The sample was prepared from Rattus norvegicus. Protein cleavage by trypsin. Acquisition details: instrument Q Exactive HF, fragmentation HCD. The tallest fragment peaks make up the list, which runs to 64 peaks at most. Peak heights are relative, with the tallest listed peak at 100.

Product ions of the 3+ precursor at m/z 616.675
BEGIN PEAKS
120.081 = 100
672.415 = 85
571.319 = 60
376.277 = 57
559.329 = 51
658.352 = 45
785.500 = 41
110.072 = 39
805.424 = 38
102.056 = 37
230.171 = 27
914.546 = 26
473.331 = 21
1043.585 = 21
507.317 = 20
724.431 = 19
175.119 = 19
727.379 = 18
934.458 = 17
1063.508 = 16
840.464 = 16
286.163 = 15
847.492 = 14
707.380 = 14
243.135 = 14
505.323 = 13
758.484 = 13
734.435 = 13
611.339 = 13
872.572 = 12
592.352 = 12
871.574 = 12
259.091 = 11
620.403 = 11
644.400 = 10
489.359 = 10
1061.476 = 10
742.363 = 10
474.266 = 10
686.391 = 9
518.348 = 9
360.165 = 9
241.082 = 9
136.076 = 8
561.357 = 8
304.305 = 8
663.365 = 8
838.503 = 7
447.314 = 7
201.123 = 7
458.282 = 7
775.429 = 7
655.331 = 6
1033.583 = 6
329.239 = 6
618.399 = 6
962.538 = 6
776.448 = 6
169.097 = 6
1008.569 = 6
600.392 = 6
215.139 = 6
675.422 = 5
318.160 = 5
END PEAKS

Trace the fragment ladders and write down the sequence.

The neutral mass calculated from the precursor m/z 616.675 and charge 3+ is 1847.003 Da.

y series read C-terminus first; origin at water plus a proton (19.018):
y1 175.119: +156.101 = R
y(n) 474.266: +299.147 = a gap, perhaps L/I + W
y(n) 571.319: +97.053 = P
y(n) 658.352: +87.033 = S
y(n) 805.424: +147.072 = F
y(n) 934.458: +129.034 = E
y(n) 1063.508: +129.050 = E
Last y ion to MH+: 784.50 = a gap, left open

b series from the N-terminal end, starting value H+ (1.007):
b1 329.239: +328.232 = V with the terminal +229.16
b3 559.329: +230.090 = a gap, perhaps E + T, or M + V
b4 672.415: +113.086 = L/I
b5 785.500: +113.085 = L/I
b6 914.546: +129.046 = E
b7 1043.585: +129.039 = E

Sequence with mass gaps: [TMT6plex]-V[230.090 Da]LLEEFSP[299.147 Da]R. L = Leu or Ile.

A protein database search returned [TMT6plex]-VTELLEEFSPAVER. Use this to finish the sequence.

230.090: TE, 230.090 by calculation
299.147: AVE, 299.148 by calculation
Its calculated mass is 1846.988 Da, and the precursor gives 1847.003.

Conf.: 90%
Explained peaks:
* 175.12 = y1
* 474.27 = y4
* 571.32 = y5
* 286.16 = y5 2+
* 658.35 = y6
* 805.42 = y7
* 934.46 = y8
* 1063.51 = y9
* 329.24 = b1
* 559.33 = b3
* 672.42 = b4
* 785.50 = b5
* 914.55 = b6
* 1043.59 = b7
* 169.10 = int. PA
* 215.14 = int. EL-CO
* 241.08 = int. EE-H2O
* 243.14 = int. EL
* 259.09 = int. EE
* 102.06 = imm. E
* 120.08 = imm. F
* 230.17 = intact tag